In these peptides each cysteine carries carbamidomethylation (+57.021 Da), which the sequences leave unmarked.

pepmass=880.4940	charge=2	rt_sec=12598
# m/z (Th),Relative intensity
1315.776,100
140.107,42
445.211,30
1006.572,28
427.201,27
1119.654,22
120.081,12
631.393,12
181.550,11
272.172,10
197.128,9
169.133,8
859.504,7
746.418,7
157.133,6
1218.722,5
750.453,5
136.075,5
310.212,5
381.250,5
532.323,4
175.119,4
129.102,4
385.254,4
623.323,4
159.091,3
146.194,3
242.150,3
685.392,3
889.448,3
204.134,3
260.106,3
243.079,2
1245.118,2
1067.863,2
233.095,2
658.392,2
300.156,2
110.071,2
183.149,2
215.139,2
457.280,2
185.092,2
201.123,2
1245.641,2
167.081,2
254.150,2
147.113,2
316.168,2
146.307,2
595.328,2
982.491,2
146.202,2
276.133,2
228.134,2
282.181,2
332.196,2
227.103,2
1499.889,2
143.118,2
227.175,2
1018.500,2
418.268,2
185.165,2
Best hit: EMK[Propionyl]PVIFLDVFLPR, probability 90%
Calculated monoisotopic mass: 1758.9743 Da | Explained intensity: 71% | Bond coverage: 12 of 13 | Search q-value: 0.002 | Protein: DNA-dependent protein kinase catalytic subunit (PRKDC, P78527) | Residues: 900-913 | Measured neutral mass: 1758.973 Da | Stretches of unproven order: E1-M2
Fragment annotation: 175.119 (y1), 272.172 (y2), 385.254 (y3), 532.323 (y4), 631.393 (y5), 746.418 (y6), 859.504 (y7), 1006.572 (y8), 1119.654 (y9), 1218.722 (y10), 1315.776 (y11), 658.392 (y11++), 1499.889 (y12), 750.453 (y12++), 445.211 (b3), 243.079 (b2-H2O), 427.201 (b3-H2O), 623.323 (b5-H2O), 233.095 (a2), 169.133 (PV-CO internal), 197.128 (PV internal), 282.181 (K[Propionyl]P internal), 310.212 (PVI internal), 316.168 (MK[Propionyl] internal), 381.250 (K[Propionyl]PV internal), 457.280 (PVIF internal), 685.392 (PVIFLD internal), 120.081 (imm. F)

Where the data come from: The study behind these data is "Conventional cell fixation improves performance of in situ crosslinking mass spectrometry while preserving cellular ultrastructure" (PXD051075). The study covers Escherichia coli and Homo sapiens. The study tests whether pre-fixing cells with 4% formaldehyde, optionally followed by Triton X-100 permeabilization, preserves cell structure and improves in situ protein labeling and crosslinking for crosslinking mass spectrometry. These runs are monovalent NHS-ester labeling experiments in A549 lung carcinoma cells, comparing live cells with formaldehyde-fixed and fixed plus permeabilized cells, to measure the percent of the proteome labeled. Sample details: strain: A549; material: cells; treatment: 4% formaldehyde fixation; dose: 1 mM labeling reagent; time: 30 min labeling; medium: Ham's F-12K with 10% FBS. Digestion of the proteins employed trypsin. MS/MS on Orbitrap Eclipse, fragmentation by HCD.